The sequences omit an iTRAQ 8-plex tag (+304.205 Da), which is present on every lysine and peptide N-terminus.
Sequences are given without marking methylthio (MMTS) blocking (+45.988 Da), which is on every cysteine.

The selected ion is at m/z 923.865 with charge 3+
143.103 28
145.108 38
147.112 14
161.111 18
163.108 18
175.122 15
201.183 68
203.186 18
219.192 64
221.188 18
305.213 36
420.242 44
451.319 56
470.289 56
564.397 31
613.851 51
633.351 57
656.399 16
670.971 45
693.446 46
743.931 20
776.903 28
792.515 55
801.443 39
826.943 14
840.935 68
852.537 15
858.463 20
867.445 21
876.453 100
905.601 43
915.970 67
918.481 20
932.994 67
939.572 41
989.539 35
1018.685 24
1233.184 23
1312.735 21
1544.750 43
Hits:
  SKDPNDGTEQALLVELK (99%)
Intensity explained: 51%
Cleavages seen: 10 of 16
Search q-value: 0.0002
Measured neutral mass: 2768.573 Da
Residues whose order the peaks leave open: S1-D3, P4-D6, G7-E9
Peak assignments: b(11)^2 (876.453) | b(10)^2 (840.935) | b(12)^2 (932.994) | b(6)^2 (633.351) | y(1) (451.319) | b(3)^2 (470.289) | y(4) (792.515) | y(3) (693.446) | y(5) (905.601) | b(3) (939.572) | tag ion (305.213) | b(13)^2 (989.539) | y(2) (564.397) | b(9)^2 (776.903) | y(6) (1018.685) | b(11)-H2O^2 (867.445)

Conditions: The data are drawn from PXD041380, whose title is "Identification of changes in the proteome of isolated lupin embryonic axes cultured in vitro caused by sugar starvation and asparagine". The study's record names Lupinus albus and Lupinus mutabilis. Sample conditions: material: embryonic axes; time: 96 h in vitro culture; medium: Heller medium. Protease for the digest: trypsin. Which instrument? Q Exactive.